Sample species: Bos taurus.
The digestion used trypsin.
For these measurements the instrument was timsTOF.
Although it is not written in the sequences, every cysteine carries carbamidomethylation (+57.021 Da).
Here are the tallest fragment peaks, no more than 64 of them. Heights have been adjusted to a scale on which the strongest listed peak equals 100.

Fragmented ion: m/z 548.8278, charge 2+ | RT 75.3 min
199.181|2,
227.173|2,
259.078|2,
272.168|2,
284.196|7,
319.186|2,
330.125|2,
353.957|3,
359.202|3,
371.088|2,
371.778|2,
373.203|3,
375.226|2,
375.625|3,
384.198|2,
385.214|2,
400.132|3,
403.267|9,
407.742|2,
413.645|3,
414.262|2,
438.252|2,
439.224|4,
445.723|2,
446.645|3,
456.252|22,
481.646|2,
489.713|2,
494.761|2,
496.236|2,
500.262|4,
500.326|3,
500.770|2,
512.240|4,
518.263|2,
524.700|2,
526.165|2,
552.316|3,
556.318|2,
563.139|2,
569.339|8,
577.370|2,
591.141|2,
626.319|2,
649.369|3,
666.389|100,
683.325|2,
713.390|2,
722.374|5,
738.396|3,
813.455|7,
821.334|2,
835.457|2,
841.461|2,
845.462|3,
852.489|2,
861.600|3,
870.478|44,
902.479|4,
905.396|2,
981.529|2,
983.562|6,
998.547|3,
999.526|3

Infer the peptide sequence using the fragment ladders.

Converting the precursor at m/z 548.8278 (2+) to neutral mass gives 1095.641 Da.

With water plus a proton (19.018) as the starting point, the y ladder from the C-terminus reads:
y2 272.168: +253.150 = a gap, perhaps P + R
y3 359.202: +87.034 = S
y4 456.252: +97.050 = P
y5 569.339: +113.087 = L/I
y6 666.389: +97.050 = P
y7 813.455: +147.066 = F
y8 870.478: +57.023 = G
y9 983.562: +113.084 = L/I
From the final y ion to the full peptide (MH+): 113.09 = L/I

Reading the b ions from the N-terminus, with a proton (1.007) as the start:
b2 227.173: +226.166 = perhaps L/I + L/I
b3 284.196: +57.023 = G

Putting the steps together: LLGFPLPS<253.150>. This is not a full sequence. Read L as L or I.

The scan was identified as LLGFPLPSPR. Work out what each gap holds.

PR accounts for the 253.150 gap (calc. 253.154).
Calculated mass 1095.644 Da; observed 1095.641 Da.

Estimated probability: 99%
Fragment ions: 199.181: a2, 227.173: b2, 272.168: y2, 284.196: b3, 359.202: y3, 439.224: y4-17, 456.252: y4, 552.316: y5-17, 569.339: y5, 649.369: y6-17, 666.389: y6, 813.455: y7, 870.478: y8, 983.562: y9